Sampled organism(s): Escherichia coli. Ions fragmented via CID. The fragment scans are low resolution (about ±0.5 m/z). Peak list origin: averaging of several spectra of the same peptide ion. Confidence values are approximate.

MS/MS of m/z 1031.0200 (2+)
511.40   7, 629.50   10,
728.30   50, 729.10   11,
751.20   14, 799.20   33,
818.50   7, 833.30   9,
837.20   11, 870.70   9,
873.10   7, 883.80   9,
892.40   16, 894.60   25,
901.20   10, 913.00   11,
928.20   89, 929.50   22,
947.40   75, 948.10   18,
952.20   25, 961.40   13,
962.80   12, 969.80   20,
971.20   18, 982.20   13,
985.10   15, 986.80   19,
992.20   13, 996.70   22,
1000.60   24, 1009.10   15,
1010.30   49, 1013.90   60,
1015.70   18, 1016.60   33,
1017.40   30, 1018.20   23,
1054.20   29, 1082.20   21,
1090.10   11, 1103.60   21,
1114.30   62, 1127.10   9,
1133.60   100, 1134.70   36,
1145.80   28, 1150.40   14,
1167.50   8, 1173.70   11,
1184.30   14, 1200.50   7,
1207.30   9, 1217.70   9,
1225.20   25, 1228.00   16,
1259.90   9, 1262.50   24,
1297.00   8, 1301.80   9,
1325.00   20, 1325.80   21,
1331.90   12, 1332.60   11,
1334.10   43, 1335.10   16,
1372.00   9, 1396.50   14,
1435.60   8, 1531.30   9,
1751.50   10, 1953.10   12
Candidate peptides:
1. Q[Gln->pyro-Glu]FLEQVAEWPVQALEYK, probability 90%
PTMs: cyclisation to pyroglutamate on Q1
Share of listed intensity explained: 32%
Backbone bonds with an ion: 5 of 16
Residues whose order the peaks leave open: Q1-V6, P10-V11, Q12-K17
Assigned peaks:
751.20	y6
947.40	y8
1133.60	y9
1262.50	y10
728.30	b6
799.20	b7
928.20	b8
1114.30	b9
833.30	y7-NH3
1134.70	y9+i